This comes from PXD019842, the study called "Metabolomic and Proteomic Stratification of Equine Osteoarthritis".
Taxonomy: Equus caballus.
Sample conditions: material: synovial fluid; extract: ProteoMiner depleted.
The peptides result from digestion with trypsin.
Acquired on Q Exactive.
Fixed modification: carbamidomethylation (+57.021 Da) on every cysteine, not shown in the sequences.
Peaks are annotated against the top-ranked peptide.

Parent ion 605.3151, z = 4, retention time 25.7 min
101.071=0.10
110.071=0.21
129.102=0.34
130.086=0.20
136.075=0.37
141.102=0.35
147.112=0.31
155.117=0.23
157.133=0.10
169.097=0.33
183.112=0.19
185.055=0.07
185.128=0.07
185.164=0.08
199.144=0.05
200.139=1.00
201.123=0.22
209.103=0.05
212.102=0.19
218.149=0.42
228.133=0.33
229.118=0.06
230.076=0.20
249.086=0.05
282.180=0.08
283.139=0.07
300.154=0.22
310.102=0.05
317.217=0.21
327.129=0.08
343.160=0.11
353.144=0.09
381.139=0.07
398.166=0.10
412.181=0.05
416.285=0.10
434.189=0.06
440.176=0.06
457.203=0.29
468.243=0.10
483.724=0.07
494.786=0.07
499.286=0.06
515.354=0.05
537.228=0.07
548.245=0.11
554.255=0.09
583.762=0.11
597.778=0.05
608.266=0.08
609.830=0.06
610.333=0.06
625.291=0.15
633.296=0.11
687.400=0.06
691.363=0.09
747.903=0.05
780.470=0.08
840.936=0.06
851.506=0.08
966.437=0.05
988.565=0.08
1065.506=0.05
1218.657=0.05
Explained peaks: {"101.071": "immonium Q", "110.071": "immonium H", "129.102": "y1-H2O", "130.086": "y1-NH3", "136.075": "immonium Y", "141.102": "int(PA-CO)", "147.112": "y1", "157.133": "int(AI-CO)", "169.097": "int(PA)", "185.128": "int(AI)", "199.144": "int(VV)", "200.139": "a2", "201.123": "y2-NH3", "209.103": "int(HA)", "212.102": "int(NP)", "218.149": "y2", "228.133": "b2", "229.118": "int(ID)", "230.076": "int(DN)", "282.180": "int(PAI)", "283.139": "int(NPA)", "300.154": "int(IAD)", "317.217": "y3", "327.129": "int(DNP)", "343.160": "b3", "398.166": "int(DNPA)", "416.285": "y4", "440.176": "b4-NH3", "457.203": "b4", "468.243": "int(PAIAD)", "494.786": "y9++", "515.354": "y5", "537.228": "b5-NH3", "554.255": "b5", "608.266": "b6-NH3", "609.830": "y11++", "610.333": "y11++ iso1", "625.291": "b6", "691.363": "y12++", "747.903": "y13++", "780.470": "y7", "840.936": "y15++", "851.506": "y8", "988.565": "y9", "1218.657": "y11"}
Call: NIDNPAIADIYTEHAHQVVVAK [firm]
Molecular formula: C107H168N30O34; Theoretical neutral mass: 2417.2339 Da; Intensity explained: 82%; Bond coverage: 17 of 21; Residues whose order the peaks leave open: N1-I2, A8-D9, T12-E13, H16-Q17